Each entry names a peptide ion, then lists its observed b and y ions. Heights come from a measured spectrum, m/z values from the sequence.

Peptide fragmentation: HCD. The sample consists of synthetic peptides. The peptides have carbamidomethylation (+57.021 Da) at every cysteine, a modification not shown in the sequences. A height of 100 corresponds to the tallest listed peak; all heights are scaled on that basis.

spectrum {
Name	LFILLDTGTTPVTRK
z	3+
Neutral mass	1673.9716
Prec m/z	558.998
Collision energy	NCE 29
M/Z	RelativeIntensity	Annotation
147.113	2	y1
261.160	79	b2
300.695	12	y5(2+)
303.214	2	y2
351.219	2	y6(2+)
374.244	24	b3
401.743	1	y7(2+)
404.262	5	y3
430.253	4	y8(2+)
480.777	24	y9(2+)
487.328	5	b4
503.330	2	y4
538.291	21	y10(2+)
594.833	65	y11(2+)
600.383	49	y5
651.375	69	y12(2+)
701.430	14	y6
707.917	100	y13(2+)
781.451	24	y14(2+)
802.478	11	y7
859.500	27	y8
960.547	19	y9
1075.574	30	y10
1188.658	15	y11
1301.742	1	y12
}

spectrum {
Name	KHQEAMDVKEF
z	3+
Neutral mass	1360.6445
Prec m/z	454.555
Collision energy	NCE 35
M/Z	RelativeIntensity	Annotation
133.584	2	b2(2+)
166.086	67	y1
197.614	5	b3(2+)
261.650	4	y4(2+)
262.135	30	b4(2+)
266.161	30	b2
295.129	8	y2
297.653	53	b5(2+)
363.174	5	b6(2+)
384.683	5	y6(2+)
394.220	20	b3
420.687	22	b7(2+)
423.224	100	y3
522.292	39	y4
523.262	18	b4
594.299	53	b5
637.319	53	y5
725.340	7	b6
768.360	18	y6
840.367	24	b7
939.435	11	b8
}

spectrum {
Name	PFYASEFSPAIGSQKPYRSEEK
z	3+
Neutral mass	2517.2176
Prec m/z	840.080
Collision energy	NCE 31
M/Z	RelativeIntensity	Annotation
147.113	8	y1
245.128	100	b2
276.155	6	y2
408.192	50	b3
479.229	17	b4
492.230	3	y4
566.261	4	b5
648.331	5	y5
654.831	8	y11(2+)
695.304	6	b6
711.373	8	y12(2+)
795.418	50	y14(2+)
838.934	31	y15(2+)
908.447	38	y7
912.468	35	y16(2+)
976.989	18	y17(2+)
1020.505	51	y18(2+)
1036.542	12	y8
1056.024	49	y19(2+)
1057.521	8	b19(2+)
1097.494	4	b10
1137.556	58	y20(2+)
1164.601	5	y9
1211.090	17	y21(2+)
1308.654	24	y11
1492.775	13	y13
1589.828	18	y14
1676.860	4	y15
}

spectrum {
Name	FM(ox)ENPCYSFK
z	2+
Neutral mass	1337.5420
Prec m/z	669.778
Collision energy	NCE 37
M/Z	RelativeIntensity	Annotation
147.113	27	y1
294.181	23	y2
295.111	40	b2
381.213	37	y3
401.184	6	y6(2+)
424.154	8	b3
538.197	4	b4
544.277	40	y4
704.307	17	y5
801.360	100	y6
915.403	22	y7
1044.446	25	y8
}

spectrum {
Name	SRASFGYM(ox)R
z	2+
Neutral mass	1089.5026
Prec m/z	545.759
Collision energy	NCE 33
M/Z	RelativeIntensity	Annotation
175.119	100	y1
244.140	36	b2
385.185	15	b7(2+)
502.243	5	y8(2+)
542.239	9	y4
549.278	9	b5
606.299	63	b6
689.308	12	y5
769.363	81	b7
776.340	18	y6
847.377	40	y7
916.398	14	b8
}

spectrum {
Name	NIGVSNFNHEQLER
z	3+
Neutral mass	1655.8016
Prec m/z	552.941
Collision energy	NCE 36
M/Z	RelativeIntensity	Annotation
175.119	87	y1
228.134	83	b2
285.156	29	b3
304.162	25	y2
406.206	35	y6(2+)
417.246	27	y3
463.228	16	y7(2+)
536.762	28	y8(2+)
545.304	59	y4
593.784	27	y9(2+)
637.300	84	y10(2+)
674.347	100	y5
686.834	24	y11(2+)
715.345	76	y12(2+)
771.887	6	y13(2+)
811.406	95	y6
846.410	7	b8
925.449	94	y7
1072.517	53	y8
1186.560	14	y9
1273.592	25	y10
}

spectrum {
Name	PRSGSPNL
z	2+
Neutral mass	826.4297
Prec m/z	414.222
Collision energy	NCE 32
M/Z	RelativeIntensity	Annotation
132.102	13	y1
243.127	6	b5(2+)
246.145	3	y2
254.161	8	b2
291.653	30	b6(2+)
341.193	1	b3
343.198	6	y3
348.675	4	b7(2+)
398.215	6	b4
485.247	100	b5
696.342	40	b7
}

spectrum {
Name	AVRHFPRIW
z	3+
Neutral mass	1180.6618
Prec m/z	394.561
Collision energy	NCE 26
M/Z	RelativeIntensity	Annotation
171.113	1	b2
205.097	4	y1
232.640	14	b4(2+)
286.171	11	y4(2+)
306.174	13	b5(2+)
318.181	1	y2
327.214	8	b3
359.705	7	y5(2+)
428.235	1	y6(2+)
432.751	8	b7(2+)
464.273	63	b4
474.282	4	y3
489.293	2	b8(2+)
506.285	13	y7(2+)
555.820	8	y8(2+)
571.335	100	y4
611.341	5	b5
718.404	10	y5
}

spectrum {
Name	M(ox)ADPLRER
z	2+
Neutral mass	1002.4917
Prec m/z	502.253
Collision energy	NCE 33
M/Z	RelativeIntensity	Annotation
175.119	9	y1
219.080	3	b2
287.177	1	y4(2+)
304.162	1	y2
334.107	2	b3
335.703	100	y5(2+)
393.217	2	y6(2+)
428.735	1	y7(2+)
431.159	1	b4
460.263	1	y3
573.347	1	y4
670.399	3	y5
700.345	1	b6
785.426	1	y6
829.387	2	b7
856.464	1	y7
}

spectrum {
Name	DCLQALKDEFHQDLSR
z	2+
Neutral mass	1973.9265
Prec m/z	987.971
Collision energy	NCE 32
M/Z	RelativeIntensity	Annotation
175.119	15	y1
262.151	12	y2
276.065	100	b2
375.235	48	y3
389.149	44	b3
490.262	22	y4
517.208	25	b4
588.245	66	b5
618.321	27	y5
637.810	8	y10(2+)
694.352	17	y11(2+)
701.329	13	b6
729.870	16	y12(2+)
755.379	33	y6
793.900	11	y13(2+)
850.442	10	y14(2+)
902.448	35	y7
930.457	24	y15(2+)
944.451	7	b8
1031.490	55	y8
1073.493	9	b9
1146.517	92	y9
1220.562	5	b10
1274.612	89	y10
1357.620	6	b11
1387.696	67	y11
1458.734	47	y12
1485.679	6	b12
1586.792	14	y13
1600.706	6	b13
1699.876	5	y14
}